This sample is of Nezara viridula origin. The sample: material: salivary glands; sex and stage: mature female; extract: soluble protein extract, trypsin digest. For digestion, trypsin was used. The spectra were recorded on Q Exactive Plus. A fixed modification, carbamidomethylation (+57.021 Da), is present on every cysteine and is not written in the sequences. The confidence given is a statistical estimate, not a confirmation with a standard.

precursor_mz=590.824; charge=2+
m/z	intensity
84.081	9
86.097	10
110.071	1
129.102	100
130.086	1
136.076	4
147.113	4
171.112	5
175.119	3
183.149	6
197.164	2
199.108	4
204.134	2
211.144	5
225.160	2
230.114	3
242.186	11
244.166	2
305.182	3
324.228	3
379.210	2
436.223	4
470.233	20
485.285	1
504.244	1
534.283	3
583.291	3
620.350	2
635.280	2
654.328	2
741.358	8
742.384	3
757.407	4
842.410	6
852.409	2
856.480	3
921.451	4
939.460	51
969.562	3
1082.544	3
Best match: LKPTSAFMTGK [99%]
Modified residues: none | Formula: C53H89N13O15S | Theoretical neutral mass: 1179.6322 Da | Bond coverage: 10 of 10 | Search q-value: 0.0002 | Source protein: Hydroxysteroid dehydrogenase-like protein 2 (NEZAVI_LOCUS3102, A0A9P0E948) | Protein's organism: Nezara viridula | Stretches of unproven order: none
Labelled peaks: y1 +K 147.113; y2 +G 204.134; y3 +T 305.182; y4 +M 436.223; y5 +F 583.291; y6 +A 654.328; y7 +S 741.358; y8 +T 842.410; y9 +P 939.460; y9^2 470.233; y10^2 +K 534.283; b2 +LK 242.186; y1-H2O 129.102; y1-NH3 130.086; y9-H2O 921.451; b2-NH3 225.160; int PT-CO 171.112; int PT 199.108; int PTSAF 504.244; Imm-K-NH3 84.081; Imm-L/I 86.097